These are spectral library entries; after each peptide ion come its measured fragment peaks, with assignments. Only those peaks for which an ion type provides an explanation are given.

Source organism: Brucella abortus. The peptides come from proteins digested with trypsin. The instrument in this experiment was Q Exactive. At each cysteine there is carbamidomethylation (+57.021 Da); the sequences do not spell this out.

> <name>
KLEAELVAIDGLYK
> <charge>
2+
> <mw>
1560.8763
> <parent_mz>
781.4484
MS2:
129.103   100 y1-H2O
130.087   21 y1-NH3
136.076   31 Imm-Y
147.113   29 y1
201.089   7 int EA
224.177   7 b2-H2O
242.187   13 b2
243.134   7 int LE
310.176   58 y2
353.217   8 b3-H2O
371.228   9 b3
423.263   22 y3
480.282   43 y4
553.296   7 b5-H2O
571.307   22 b5
595.309   27 y5
684.394   21 b6
708.400   7 y6
779.435   68 y7
783.456   27 b7
854.496   22 b8
878.500   49 y8
967.574   8 b9
991.584   45 y9
1082.612   12 b10
1120.622   25 y10
1139.640   11 b11
1191.669   41 y11
1252.713   10 b12
1320.708   59 y12
1433.789   27 y13
Estimated confidence: firm

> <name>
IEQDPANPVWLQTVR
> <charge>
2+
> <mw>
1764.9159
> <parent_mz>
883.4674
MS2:
175.119   7 y1
215.139   18 a2
243.135   16 b2
244.093   23 int QD
283.141   16 int PAN
371.193   4 b3
375.239   5 y3
486.221   5 b4
503.292   12 y4
616.380   12 y5
802.463   23 y6
998.574   100 y8
1112.615   20 y9
1280.719   60 y11
1395.732   14 y12
Estimated confidence: firm

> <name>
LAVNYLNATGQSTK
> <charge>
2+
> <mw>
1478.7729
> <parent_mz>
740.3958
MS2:
129.103   11 y1-H2O
130.087   4 y1-NH3
136.076   5 Imm-Y
147.113   6 y1
157.134   35 a2
185.129   61 b2
214.119   23 int VN
248.160   4 y2
250.119   14 int NY-CO
278.113   7 int NY
284.198   15 b3
285.156   12 int AVN
299.170   4 int LNA
335.195   17 y3
377.183   11 int VNY
381.212   4 b4-NH3
391.198   15 int NYL
398.241   12 b4
445.244   5 y4-H2O
462.236   10 int YLNA
463.255   4 y4
520.274   31 y5
544.282   5 b5-NH3
561.306   13 b5
621.321   38 y6
692.358   35 y7
789.380   12 y8-NH3
806.395   100 y8
902.467   6 y9-NH3
919.486   96 y9
1082.551   43 y10
1179.571   13 y11-NH3
1196.594   64 y11
1295.658   14 y12
Estimated confidence: firm

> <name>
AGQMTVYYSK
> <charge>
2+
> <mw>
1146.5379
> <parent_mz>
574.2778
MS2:
136.076   40 Imm-Y
147.113   12 y1
216.136   11 y2-H2O
234.145   59 y2
257.125   64 b3
314.153   12 int MTV-H2O
332.166   6 int MTV
364.186   19 int TVY
379.198   6 y3-H2O
397.209   58 y3
501.247   20 y8-H2O^2
560.272   100 y4
659.341   33 y5
760.391   88 y6
873.424   11 y7-H2O
891.432   73 y7
Estimated confidence: firm

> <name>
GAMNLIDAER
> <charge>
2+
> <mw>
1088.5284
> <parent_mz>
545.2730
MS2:
175.120   46 y1
246.092   24 int MN
359.175   8 int MNL
375.201   45 y3
487.234   7 b5
490.228   78 y4
603.309   100 y5
716.397   47 y6
830.438   67 y7
Estimated confidence: firm